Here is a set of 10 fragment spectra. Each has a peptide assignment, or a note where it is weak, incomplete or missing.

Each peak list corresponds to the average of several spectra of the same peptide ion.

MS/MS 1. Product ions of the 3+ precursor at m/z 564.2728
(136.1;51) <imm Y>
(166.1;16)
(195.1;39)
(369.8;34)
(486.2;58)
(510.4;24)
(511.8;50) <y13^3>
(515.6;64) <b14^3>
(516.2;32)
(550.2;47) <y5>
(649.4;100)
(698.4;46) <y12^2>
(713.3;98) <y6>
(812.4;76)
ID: TGHAM[Oxidation]LHTLYGQAM[Oxidation]K 60%

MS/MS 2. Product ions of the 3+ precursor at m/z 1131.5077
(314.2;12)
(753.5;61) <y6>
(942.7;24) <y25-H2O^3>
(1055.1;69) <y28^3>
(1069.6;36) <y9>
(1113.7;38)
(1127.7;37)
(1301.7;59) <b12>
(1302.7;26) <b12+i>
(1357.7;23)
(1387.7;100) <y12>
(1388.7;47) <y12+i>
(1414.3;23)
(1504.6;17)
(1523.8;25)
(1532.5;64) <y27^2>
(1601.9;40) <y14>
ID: TEVGYSQGNIHDPTYEDVC[Carbamidomethyl]TGTTNHNEVVR 60%

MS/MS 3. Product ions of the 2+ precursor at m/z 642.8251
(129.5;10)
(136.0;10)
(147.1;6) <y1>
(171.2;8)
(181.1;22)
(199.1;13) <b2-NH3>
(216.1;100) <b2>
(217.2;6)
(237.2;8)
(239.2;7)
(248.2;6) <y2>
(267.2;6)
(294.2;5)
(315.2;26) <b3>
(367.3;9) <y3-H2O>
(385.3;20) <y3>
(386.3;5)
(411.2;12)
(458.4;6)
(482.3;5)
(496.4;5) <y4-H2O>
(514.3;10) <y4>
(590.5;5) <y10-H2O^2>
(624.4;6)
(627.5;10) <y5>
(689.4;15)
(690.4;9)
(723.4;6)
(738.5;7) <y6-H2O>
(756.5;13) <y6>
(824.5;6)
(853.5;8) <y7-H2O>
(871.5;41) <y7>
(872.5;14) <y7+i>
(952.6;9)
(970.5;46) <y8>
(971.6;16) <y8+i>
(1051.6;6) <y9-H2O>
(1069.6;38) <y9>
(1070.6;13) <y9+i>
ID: SQVVDELEHTK 99%

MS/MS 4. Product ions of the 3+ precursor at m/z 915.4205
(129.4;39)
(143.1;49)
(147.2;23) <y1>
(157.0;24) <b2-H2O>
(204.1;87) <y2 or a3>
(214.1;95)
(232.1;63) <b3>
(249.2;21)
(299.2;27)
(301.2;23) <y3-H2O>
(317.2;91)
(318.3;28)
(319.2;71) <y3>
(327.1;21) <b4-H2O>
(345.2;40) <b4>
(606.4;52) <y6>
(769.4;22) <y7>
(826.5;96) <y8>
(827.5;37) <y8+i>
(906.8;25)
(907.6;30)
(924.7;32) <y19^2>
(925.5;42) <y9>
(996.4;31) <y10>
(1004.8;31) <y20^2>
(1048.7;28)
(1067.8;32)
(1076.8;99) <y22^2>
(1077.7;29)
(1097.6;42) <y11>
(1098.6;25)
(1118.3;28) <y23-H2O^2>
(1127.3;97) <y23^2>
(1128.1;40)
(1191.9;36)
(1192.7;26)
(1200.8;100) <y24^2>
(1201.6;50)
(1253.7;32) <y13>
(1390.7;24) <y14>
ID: SSGIFTGSC[Carbamidomethyl]GTALDHGVTAVGYGTEN[Deamidated]GK 99%

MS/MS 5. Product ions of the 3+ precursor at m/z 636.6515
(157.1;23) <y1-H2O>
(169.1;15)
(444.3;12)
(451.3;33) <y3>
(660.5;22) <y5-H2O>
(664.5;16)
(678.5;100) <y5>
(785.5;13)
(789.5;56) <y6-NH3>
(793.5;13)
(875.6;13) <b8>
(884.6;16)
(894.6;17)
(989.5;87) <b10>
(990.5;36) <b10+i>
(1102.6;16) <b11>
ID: TDHLFFGGGGLQVQEFR 90%

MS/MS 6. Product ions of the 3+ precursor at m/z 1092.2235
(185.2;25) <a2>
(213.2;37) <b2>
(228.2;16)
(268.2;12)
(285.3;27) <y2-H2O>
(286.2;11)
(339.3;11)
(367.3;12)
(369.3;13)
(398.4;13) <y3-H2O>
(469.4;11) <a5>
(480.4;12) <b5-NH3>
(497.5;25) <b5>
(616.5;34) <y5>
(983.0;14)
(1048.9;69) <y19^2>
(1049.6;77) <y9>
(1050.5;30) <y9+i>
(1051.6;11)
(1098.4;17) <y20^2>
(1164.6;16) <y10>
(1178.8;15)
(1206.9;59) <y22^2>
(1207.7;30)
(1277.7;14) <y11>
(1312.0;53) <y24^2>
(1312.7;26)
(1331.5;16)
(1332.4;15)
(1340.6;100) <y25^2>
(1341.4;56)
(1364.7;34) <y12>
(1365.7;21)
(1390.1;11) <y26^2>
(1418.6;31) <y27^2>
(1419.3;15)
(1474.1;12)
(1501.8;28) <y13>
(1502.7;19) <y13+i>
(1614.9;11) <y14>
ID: VLVQGVGPIGC[Carbamidomethyl]VPAELALHSLDGTC[Carbamidomethyl]DAELQR 99%

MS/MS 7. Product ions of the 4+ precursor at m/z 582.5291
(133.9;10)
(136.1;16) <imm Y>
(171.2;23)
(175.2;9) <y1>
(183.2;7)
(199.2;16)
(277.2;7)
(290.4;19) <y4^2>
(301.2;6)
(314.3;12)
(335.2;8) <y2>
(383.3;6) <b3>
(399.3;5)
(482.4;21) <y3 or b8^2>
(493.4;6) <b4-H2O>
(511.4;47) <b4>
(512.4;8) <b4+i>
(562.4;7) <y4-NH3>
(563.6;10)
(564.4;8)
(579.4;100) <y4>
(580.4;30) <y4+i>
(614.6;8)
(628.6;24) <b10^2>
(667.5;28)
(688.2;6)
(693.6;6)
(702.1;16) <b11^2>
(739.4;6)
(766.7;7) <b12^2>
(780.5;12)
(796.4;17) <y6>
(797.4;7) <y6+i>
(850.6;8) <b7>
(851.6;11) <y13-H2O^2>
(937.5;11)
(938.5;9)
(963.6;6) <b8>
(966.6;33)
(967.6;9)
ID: RPEKPIEIYEFEGC[Carbamidomethyl]PFC[Carbamidomethyl]R 99%

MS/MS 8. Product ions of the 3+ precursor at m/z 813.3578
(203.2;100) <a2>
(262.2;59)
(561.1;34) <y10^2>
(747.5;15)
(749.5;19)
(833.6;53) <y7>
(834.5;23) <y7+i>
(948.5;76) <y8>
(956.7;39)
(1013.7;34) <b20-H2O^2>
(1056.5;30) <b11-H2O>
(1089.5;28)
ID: TEASSHSDGTTEDATDSHTLFTK 60%

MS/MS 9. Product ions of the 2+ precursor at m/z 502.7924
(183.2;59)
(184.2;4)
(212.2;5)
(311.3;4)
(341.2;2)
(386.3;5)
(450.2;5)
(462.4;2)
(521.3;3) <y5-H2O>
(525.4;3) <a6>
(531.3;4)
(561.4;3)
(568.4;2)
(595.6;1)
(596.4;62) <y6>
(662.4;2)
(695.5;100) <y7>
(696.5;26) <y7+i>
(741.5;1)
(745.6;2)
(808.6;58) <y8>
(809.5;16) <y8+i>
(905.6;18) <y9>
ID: VPLVGSAAYK 90%

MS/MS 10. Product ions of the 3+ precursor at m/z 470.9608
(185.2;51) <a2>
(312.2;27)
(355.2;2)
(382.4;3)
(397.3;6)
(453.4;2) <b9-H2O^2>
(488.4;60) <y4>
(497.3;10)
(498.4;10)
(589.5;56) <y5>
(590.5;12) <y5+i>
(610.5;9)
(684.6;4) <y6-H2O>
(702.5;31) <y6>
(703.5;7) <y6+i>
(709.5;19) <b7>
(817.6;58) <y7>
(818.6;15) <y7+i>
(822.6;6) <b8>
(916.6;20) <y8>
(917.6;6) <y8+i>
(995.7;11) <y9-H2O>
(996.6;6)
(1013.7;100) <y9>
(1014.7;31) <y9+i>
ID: VLGKPVDLTSLIR 99%

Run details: The sample material stems from Zea mays. How were the ions fragmented? By HCD. MS2 resolution: low (0.5 m/z tolerance).